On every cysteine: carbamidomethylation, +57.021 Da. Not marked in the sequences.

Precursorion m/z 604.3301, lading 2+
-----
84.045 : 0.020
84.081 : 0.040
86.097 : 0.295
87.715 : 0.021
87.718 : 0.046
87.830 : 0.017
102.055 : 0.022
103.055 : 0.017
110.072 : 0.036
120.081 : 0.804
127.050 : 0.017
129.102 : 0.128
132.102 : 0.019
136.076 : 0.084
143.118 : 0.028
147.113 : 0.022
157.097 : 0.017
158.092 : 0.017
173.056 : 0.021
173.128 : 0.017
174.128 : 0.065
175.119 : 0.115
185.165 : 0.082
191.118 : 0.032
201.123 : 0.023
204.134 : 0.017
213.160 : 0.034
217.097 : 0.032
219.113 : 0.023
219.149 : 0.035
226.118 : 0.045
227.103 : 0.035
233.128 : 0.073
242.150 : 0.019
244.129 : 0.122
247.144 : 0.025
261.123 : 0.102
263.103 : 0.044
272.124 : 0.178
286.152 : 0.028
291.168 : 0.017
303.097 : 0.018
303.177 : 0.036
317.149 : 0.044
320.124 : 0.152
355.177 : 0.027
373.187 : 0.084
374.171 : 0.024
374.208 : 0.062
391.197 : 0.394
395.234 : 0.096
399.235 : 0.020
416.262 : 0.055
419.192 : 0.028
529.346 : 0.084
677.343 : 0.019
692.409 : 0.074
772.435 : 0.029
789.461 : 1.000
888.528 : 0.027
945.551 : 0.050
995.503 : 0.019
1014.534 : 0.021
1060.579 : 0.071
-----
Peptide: FN(deam)GVPYIIQR
P(correct): 99%
Mods: deamidation on N2
Theoretical neutral mass: 1206.6397 Da
Precursor error: +4.9 ppm
Explained intensity: 79%
Cleavages seen: 9 of 9
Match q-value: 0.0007
From protein: LL-diaminopimelate aminotransferase (dapL, A3DK17)
Residues: 291-300
Organism: Acetivibrio thermocellus
Observed mass: 1206.646 Da
Residues the ladder does not order: none
Fragment annotation:
  84.045 imm Q-NH3
  86.097 imm L/I
  120.081 imm F
  129.102 internal GV-CO
  136.076 imm Y
  157.097 internal GV
  158.092 y1-NH3+
  173.056 internal N(deam)G
  175.119 y1+
  233.128 internal PY-CO
  242.150 internal IQ
  261.123 internal PY
  263.103 b2+
  272.124 internal N(deam)GV
  286.152 y2-NH3+
  303.097 b3-NH3+
  303.177 y2+
  320.124 b3+
  374.208 internal PYI
  391.197 a4+
  395.234 y6++
  399.235 y3-NH3+
  416.262 y3+
  419.192 b4+
  529.346 y4+
  692.409 y5+
  772.435 y6-NH3+
  789.461 y6+
  888.528 y7+
  945.551 y8+
  1060.579 y9+

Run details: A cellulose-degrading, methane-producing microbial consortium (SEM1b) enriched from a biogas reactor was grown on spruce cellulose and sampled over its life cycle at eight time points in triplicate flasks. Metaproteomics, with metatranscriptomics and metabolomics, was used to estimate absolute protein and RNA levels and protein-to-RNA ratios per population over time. The sample: organism: SEM1b microbial consortium (Ruminiclostridium thermocellum, Coprothermobacter proteolyticus, Methanothermobacter thermautotrophicus and others); material: cells from culture; medium: spruce cellulose medium; time: 38 h. Enzymatic digestion was performed using trypsin. MS instrument: Q Exactive | fragmentation: HCD.